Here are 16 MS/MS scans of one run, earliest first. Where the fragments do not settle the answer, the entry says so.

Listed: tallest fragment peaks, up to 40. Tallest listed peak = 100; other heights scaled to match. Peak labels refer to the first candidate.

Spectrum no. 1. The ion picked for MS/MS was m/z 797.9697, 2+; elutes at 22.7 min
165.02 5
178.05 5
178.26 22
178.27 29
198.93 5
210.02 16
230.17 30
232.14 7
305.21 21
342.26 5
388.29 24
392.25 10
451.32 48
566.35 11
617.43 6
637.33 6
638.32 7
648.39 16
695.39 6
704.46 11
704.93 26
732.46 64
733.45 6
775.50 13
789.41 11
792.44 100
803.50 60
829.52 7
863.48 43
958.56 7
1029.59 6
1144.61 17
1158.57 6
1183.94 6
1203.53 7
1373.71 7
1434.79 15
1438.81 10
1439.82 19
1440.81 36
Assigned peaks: cleaved tag (305.21), y1 (451.32), y2 (566.35), internal-IK[TMTpro]A (617.43), y6²⁺ (648.39), y3 (695.39), a4 (704.46), y7²⁺ (704.93), b4 (732.46), a5 (775.50), y4 (792.44), b5 (803.50), y5 (863.48), b7 (1029.59), b8 (1144.61)
Assignment: ADIK[TMTpro]APEDK[TMTpro], confident
PTMs: a TMTpro tag on K4 and a TMTpro tag on K9
Formula: C58[13C]14H121N13[15N]4O22
Calculated mass: 1593.9223 Da
Protein: ATP synthase F(1) complex subunit gamma, mitochondrial (Atp5f1c, Q91VR2)
Residues: 80-88

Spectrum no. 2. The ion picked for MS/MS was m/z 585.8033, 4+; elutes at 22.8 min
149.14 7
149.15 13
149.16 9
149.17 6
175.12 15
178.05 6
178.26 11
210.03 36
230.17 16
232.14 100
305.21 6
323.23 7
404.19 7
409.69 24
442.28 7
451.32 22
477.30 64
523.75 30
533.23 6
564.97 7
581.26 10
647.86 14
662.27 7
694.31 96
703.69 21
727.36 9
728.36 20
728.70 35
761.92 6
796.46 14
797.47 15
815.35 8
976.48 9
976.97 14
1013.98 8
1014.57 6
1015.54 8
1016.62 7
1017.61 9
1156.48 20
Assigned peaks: y1 (175.12), y2 (232.14), cleaved tag (305.21), y4 (404.19), y7²⁺ (409.69), b3²⁺ (477.30), y9²⁺ (523.75), y5 (533.23), y10²⁺ (581.26), b6²⁺ (647.86), y6 (662.27), y12²⁺ (694.31), b13³⁺ (703.69), b8²⁺ (761.92)
Assignment: [TMTpro]-TK[TMTpro]DPEDLDREEGN[Deamidated]GR, confident
PTMs: a TMTpro tag on the N-terminus, a TMTpro tag on K2 and deamidation on N13
Formula: C84[13C]14H160N24[15N]4O37
Calculated mass: 2339.1850 Da
Protein: Nexilin (Nexn, Q7TPW1)
Residues: 121-135

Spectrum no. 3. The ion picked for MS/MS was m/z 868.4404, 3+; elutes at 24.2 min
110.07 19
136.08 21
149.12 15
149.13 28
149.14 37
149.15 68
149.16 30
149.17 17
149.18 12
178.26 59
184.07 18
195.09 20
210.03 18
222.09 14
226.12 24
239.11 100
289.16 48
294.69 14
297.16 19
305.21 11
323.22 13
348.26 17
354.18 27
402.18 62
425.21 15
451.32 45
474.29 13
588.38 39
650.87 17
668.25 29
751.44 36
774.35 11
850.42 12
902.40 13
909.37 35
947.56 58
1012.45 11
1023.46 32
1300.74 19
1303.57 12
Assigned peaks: Imm-H (110.07), Imm-Y (136.08), internal-QP (226.12), b2 (239.11), y2²⁺ (294.69), internal-PAQ (297.16), cleaved tag (305.21), internal-QPQ (354.18), b3 (402.18), internal-PAQQ (425.21), y1 (451.32), y5²⁺ (474.29), y2 (588.38), y8²⁺ (650.87), y3 (751.44), y5 (947.56), b9 (1012.45), y8 (1300.74), b11 (1303.57)
Assignment: THYPAQQGEYQPQQPVYHK[TMTpro], probable
PTMs: a TMTpro tag on K19
Formula: C112[13C]7H172N30[15N]2O34
Calculated mass: 2602.2889 Da
Protein: BAG family molecular chaperone regulator 3 (Bag3, Q9JLV1)
Residues: 237-255

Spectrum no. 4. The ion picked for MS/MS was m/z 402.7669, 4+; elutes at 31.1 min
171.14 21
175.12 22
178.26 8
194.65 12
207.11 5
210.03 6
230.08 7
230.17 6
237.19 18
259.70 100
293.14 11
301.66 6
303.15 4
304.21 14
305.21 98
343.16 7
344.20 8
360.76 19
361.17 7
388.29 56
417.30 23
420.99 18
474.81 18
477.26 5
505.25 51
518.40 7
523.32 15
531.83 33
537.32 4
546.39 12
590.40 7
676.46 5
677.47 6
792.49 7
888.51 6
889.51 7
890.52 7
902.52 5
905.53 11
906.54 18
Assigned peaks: y1 (175.12), y2²⁺ (304.21), cleaved tag (305.21), internal-LND (343.16), y3²⁺ (360.76), y4²⁺ (417.30), y5²⁺ (474.81), a2 (518.40), y6-NH3²⁺ (523.32), y6²⁺ (531.83), b2 (546.39), y2-NH3 (590.40)
Assignment: K[TMTpro]LNDLIK[TMTpro]R, confident
PTMs: a TMTpro tag on K1 and a TMTpro tag on K7
Formula: C60[13C]14H132N16[15N]4O18
Calculated mass: 1607.0380 Da

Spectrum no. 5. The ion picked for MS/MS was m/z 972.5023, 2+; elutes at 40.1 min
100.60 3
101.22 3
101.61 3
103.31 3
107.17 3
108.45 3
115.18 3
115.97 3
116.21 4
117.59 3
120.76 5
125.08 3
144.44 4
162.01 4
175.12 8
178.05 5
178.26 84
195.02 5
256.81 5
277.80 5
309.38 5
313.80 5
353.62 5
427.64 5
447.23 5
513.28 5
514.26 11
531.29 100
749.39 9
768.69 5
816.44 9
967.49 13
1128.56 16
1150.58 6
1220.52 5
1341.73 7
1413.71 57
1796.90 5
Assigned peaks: y1 (175.12), b4 (447.23), y5-H2O (513.28), y5-NH3 (514.26), y5 (531.29), y15²⁺ (749.39), b7 (816.44), b9-NH3 (967.49), y12 (1128.56), b14 (1413.71)
Assignment: FALDNVRPATVGGDPSTAR, probable
PTMs: none
Formula: C83H134N26O28
Calculated mass: 1942.9861 Da

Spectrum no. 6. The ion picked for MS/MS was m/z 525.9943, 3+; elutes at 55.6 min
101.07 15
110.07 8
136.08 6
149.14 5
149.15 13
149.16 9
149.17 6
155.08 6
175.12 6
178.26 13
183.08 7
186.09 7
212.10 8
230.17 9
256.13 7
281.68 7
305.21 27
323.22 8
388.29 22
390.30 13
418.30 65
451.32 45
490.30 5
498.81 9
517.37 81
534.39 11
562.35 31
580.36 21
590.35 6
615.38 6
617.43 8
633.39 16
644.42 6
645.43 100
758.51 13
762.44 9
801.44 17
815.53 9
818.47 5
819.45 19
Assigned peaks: Imm-Q (101.07), internal-AE[Dehydrated]-CO (155.08), internal-AE[Dehydrated] (183.08), internal-GQ (186.09), y2²⁺ (281.68), cleaved tag (305.21), a1 (390.30), b1 (418.30), y1 (451.32), b2 (517.37), y2 (562.35), y3-H2O (615.38), a3 (617.43), y3 (633.39), b3 (645.43), b4 (758.51), y5-NH3 (801.44), b5 (815.53), y5 (818.47)
Assignment: [TMTpro]-LVQLGQAE[Dehydrated]K[TMTpro], possible

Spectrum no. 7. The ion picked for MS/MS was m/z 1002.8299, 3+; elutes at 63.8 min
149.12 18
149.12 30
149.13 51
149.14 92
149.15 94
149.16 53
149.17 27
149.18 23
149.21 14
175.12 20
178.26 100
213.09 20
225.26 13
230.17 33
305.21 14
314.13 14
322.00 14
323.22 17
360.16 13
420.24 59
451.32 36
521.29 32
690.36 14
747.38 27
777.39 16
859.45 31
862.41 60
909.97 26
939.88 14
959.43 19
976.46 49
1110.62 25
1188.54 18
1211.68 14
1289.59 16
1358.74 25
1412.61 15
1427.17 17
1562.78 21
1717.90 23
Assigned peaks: y1 (175.12), cleaved tag (305.21), internal-PDT (314.13), internal-PFD (360.16), b1 (420.24), b2 (521.29), b4 (747.38), y11²⁺ (859.45), b5 (862.41), y12²⁺ (909.97), b6-NH3 (959.43), b6 (976.46), y6 (1110.62), b8 (1188.54), y7 (1211.68), b9 (1289.59), y8 (1358.74), y11 (1717.90)
Assignment: [TMTpro]-DTPEN[Deamidated]NPDTPFDFTPENYK[TMTpro]R, confident
PTMs: a TMTpro tag on the N-terminus, deamidation on N5 and a TMTpro tag on K19
Formula: C121[13C]14H198N28[15N]4O45
Calculated mass: 3005.4540 Da
Protein: NADH dehydrogenase [ubiquinone] flavoprotein 2, mitochondrial (Ndufv2, Q9D6J6)
Residues: 42-61

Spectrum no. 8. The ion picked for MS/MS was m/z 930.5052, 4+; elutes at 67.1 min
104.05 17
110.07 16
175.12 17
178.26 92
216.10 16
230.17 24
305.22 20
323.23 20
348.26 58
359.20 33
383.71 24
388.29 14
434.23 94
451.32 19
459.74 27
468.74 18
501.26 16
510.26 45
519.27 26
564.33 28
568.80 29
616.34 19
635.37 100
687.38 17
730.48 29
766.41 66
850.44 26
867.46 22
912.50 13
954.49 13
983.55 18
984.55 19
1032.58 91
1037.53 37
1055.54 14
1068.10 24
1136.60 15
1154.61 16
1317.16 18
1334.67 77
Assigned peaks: Imm-M (104.05), y1 (175.12), internal-TN (216.10), cleaved tag (305.22), y3 (359.20), y10-NH3²⁺ (510.26), b3 (564.33), y6 (616.34), b4 (635.37), y7 (687.38), internal-PSK[TMTpro]L (730.48), b5 (766.41), y8 (850.44), b6 (867.46), b7 (954.49), y17²⁺ (1032.58), b8-H2O (1037.53), b8 (1055.54), y18²⁺ (1068.10), b9-H2O (1136.60), b9 (1154.61), y13 (1334.67)
Assignment: [TMTpro]-STAAMTSTVLTNTAPSK[TMTpro]LPSNSVYAGTVPSR as its M+1 isotope, likely; [TMTpro]-STAAMTSTVLTN[Deamidated]TAPSK[TMTpro]LPSNSVYAGTVPSR, unlikely
A deamidated peptide is hard to tell from a heavier isotope of the unmodified one.
Protein: Mitochondrial antiviral-signaling protein (Mavs, Q8VCF0)
Residues: 309-339

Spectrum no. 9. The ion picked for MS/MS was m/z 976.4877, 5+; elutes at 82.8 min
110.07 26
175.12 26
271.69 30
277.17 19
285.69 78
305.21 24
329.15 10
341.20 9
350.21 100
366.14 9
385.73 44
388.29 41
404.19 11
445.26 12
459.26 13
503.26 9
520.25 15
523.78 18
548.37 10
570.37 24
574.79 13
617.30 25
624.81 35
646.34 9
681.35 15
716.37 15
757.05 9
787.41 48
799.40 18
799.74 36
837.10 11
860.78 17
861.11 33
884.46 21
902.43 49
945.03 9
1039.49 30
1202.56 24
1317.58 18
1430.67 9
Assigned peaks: Imm-H (110.07), y1 (175.12), b2-NH3²⁺ (277.17), b2²⁺ (285.69), cleaved tag (305.21), internal-AQE (329.15), b3-H2O²⁺ (341.20), b3²⁺ (350.21), b4²⁺ (385.73), y3 (404.19), b5²⁺ (459.26), y4 (503.26), y9²⁺ (520.25), b6²⁺ (523.78), b2 (570.37), y5 (617.30), b8²⁺ (624.81), b9²⁺ (681.35), y6 (716.37), y7 (787.41), b18³⁺ (799.40), b18³⁺ iso1 (799.74), b19³⁺ (837.10), b20³⁺ (860.78), b20³⁺ iso1 (861.11), b21³⁺ (884.46), y8 (902.43), y9 (1039.49), y10 (1202.56), y11 (1317.58), y12 (1430.67)
Assignment: [TMTpro]-KHEAFESDLAAHQDRVEQIAAIAQELNELDYHDAVNVNDR, probable
PTMs: a TMTpro tag on the N-terminus
Formula: C203[13C]7H326N60[15N]2O72
Calculated mass: 4877.3930 Da
Protein: Alpha-actinin-2 (Actn2, Q9JI91)
Residues: 443-482

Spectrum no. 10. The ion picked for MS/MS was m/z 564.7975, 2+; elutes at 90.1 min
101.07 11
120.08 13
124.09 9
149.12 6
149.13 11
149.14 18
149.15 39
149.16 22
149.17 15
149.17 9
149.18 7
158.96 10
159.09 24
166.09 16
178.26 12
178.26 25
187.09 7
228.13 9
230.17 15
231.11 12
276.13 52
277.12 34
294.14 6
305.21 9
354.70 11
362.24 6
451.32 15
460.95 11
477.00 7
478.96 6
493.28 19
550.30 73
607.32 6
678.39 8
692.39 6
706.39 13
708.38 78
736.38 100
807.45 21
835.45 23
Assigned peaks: Imm-Q (101.07), Imm-F (120.08), Imm-W (159.09), y1 (166.09), y2-H2O (276.13), y2-NH3 (277.12), y2 (294.14), cleaved tag (305.21), b1 (362.24), b2 (493.28), b3 (550.30), a4 (708.38), b4 (736.38), a5 (807.45), b5 (835.45)
Assignment: [TMTpro]-GMGWVQF, confident
PTMs: a TMTpro tag on the N-terminus
Formula: C47[13C]7H78N10[15N]2O12S
Calculated mass: 1127.5758 Da
Protein: SRA stem-loop-interacting RNA-binding protein, mitochondrial (Slirp, Q9D8T7)
Residues: 61-67

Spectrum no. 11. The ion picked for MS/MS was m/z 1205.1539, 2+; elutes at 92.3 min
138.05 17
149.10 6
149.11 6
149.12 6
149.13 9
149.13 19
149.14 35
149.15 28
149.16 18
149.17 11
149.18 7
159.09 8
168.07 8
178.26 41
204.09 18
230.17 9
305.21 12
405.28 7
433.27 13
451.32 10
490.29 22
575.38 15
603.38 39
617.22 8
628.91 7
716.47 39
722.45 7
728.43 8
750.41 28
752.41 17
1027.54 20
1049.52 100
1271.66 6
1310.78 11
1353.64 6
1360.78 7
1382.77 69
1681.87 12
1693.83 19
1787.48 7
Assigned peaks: cleaved tag (305.21), a1 (405.28), b1 (433.27), y1 (451.32), b2 (490.29), a3 (575.38), b3 (603.38), b4 (716.47), y3 (728.43), y6 (1049.52), b10 (1360.78), b13 (1681.87), y12 (1693.83)
Assignment: [TMTpro]-QGLLPLTFADPSDYNK[TMTpro] with a sodium ion in place of a proton (+21.982 Da) (unlocalised), possible

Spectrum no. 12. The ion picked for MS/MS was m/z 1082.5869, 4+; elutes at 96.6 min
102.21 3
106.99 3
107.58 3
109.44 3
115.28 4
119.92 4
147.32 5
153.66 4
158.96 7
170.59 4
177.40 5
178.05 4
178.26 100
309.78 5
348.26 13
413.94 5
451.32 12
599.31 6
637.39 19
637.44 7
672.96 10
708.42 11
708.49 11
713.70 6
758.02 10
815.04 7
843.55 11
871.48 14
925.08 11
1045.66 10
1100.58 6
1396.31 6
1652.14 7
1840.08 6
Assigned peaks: y1 (451.32), y3 (637.39), b6²⁺ (637.44), b7²⁺ (672.96), y4 (708.42), b8²⁺ (708.49), b9²⁺ (758.02), b10²⁺ (815.04), b11²⁺ (843.55), y5 (871.48), b12²⁺ (925.08), b15²⁺ (1045.66)
Assignment: VK[TMTpro]K[TMTpro]PVIAAVNGYALGGGC[Carbamidomethyl]ELAM[Oxidation]MC[Carbamidomethyl]DIIYAGEK[TMTpro], possible; VK[TMTpro]K[TMTpro]PVIAAVNGYALGGGC[Carbamidomethyl]ELAMM[Oxidation]C[Carbamidomethyl]DIIYAGEK[TMTpro], possible
These differ only in where the modification sits.
Protein: Enoyl-CoA hydratase, mitochondrial (Echs1, Q8BH95)
Residues: 126-157

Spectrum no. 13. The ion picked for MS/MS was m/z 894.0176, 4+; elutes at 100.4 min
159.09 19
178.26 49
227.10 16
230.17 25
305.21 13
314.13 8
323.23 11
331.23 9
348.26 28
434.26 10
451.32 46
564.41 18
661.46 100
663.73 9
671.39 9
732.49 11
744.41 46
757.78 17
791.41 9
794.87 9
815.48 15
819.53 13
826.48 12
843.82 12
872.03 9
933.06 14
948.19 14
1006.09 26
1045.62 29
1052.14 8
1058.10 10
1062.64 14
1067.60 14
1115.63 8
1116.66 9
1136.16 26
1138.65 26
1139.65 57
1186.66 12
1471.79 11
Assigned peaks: Imm-W (159.09), internal-PE (227.10), cleaved tag (305.21), internal-PES (314.13), y3²⁺ (331.23), b1 (434.26), y1 (451.32), y2 (564.41), y3 (661.46), y4 (732.49), b11³⁺ (757.78), y5 (819.53), b6²⁺ (826.48), b9²⁺ (1006.09), y7 (1045.62), b10²⁺ (1062.64), y8 (1116.66), b11²⁺ (1136.16)
Assignment: [TMTpro]-ESK[TMTpro]K[TMTpro]EDLVFIFWAPESAPLK[TMTpro] with a sodium ion in place of a proton (+21.982 Da) (unlocalised), probable
Protein: Cofilin-2 (Cfl2, P45591)
Residues: 93-112

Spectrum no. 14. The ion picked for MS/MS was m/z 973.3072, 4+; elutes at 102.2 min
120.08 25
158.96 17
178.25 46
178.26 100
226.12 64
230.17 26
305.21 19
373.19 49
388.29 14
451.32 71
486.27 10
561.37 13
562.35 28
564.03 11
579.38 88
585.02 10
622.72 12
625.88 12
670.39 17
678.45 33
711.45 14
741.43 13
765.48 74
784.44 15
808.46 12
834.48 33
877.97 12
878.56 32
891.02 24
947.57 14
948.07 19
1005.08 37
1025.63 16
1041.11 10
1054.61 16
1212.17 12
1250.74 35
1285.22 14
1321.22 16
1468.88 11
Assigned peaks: Imm-F (120.08), internal-PQ (226.12), cleaved tag (305.21), internal-PQF (373.19), y1 (451.32), internal-PQFL (486.27), b3 (561.37), y2-NH3 (562.35), y2 (579.38), y8²⁺ (625.88), b13³⁺ (670.39), y3 (678.45), b8²⁺ (711.45), b15³⁺ (741.43), y4 (765.48), b16³⁺ (784.44), b10²⁺ (834.48), y5 (878.56), b11²⁺ (891.02), b12²⁺ (947.57), b12²⁺ iso1 (948.07), b13²⁺ (1005.08), y6 (1025.63), b14²⁺ (1054.61), y8 (1250.74), b18²⁺ (1285.22)
Assignment: [TMTpro]-KAGLSLK[TMTpro]DMDLIDVNEAFAPQFLSVQK[TMTpro], likely; K[TMTpro]AGLSLK[TMTpro]DMDLIDVNEAFAPQFLSVQK[TMTpro], unlikely
These differ only in where the modification sits.
Protein: 3-ketoacyl-CoA thiolase, mitochondrial (Acaa2, Q8BWT1)
Residues: 306-332

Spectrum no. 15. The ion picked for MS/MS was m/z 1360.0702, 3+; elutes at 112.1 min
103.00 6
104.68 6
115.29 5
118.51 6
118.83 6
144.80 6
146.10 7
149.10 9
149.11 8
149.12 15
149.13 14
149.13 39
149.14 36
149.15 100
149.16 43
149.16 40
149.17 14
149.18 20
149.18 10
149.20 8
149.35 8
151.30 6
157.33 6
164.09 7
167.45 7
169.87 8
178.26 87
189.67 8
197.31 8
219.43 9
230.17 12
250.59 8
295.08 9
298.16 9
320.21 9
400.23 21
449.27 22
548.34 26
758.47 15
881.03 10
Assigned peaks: y4 (400.23), b2 (449.27), b3 (548.34), b5 (758.47), b11²⁺ (881.03)
Assignment: [TMTpro]-GSVPIVNLK[TMTpro]DEVLSPSWDSLFSGSQGQLQPGAR as its M+1 isotope, possible

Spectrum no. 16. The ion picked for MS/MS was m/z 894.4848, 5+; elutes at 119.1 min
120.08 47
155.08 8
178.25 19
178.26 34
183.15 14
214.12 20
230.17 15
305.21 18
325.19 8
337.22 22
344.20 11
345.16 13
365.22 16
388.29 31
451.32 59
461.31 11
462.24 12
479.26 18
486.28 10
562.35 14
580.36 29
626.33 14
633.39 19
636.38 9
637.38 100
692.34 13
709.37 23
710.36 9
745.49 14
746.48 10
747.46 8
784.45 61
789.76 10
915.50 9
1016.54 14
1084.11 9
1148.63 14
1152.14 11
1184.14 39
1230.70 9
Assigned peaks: Imm-F (120.08), internal-PG (155.08), b2 (214.12), cleaved tag (305.21), internal-PIN (325.19), internal-PGPI (365.22), y1 (451.32), internal-NFTV (462.24), internal-PGPIN (479.26), b6-NH3²⁺ (486.28), y2-H2O (562.35), y2 (580.36), internal-PGPINF (626.33), internal-K[TMTpro]EA (633.39), y3 (637.38), b4 (745.49), y4 (784.45), b15³⁺ (789.76), y5 (915.50), y6 (1016.54), b14²⁺ (1148.63), b15²⁺ (1184.14), b8 (1230.70)
Assignment: VNVK[TMTpro]NEEIDEM[Oxidation]IK[TMTpro]EAPGPINFTVFLTMFGEK[TMTpro], probable
PTMs: a TMTpro tag on K4, oxidation on M11, a TMTpro tag on K13 and a TMTpro tag on K31
Formula: C184[13C]21H326N40[15N]6O59S2
Calculated mass: 4467.3891 Da
Protein: Myosin regulatory light chain 2, ventricular/cardiac muscle isoform (Myl2, P51667)
Residues: 59-89

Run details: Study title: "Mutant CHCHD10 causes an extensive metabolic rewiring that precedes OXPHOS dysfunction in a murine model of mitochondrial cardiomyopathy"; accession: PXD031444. Origin (species): Mus musculus. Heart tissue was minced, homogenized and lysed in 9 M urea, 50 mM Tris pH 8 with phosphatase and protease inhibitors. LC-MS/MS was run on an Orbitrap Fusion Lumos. Sample conditions: material: heart. Digestion enzyme: trypsin. Spectra were acquired by HCD fragmentation; the instrument was Orbitrap Fusion Lumos.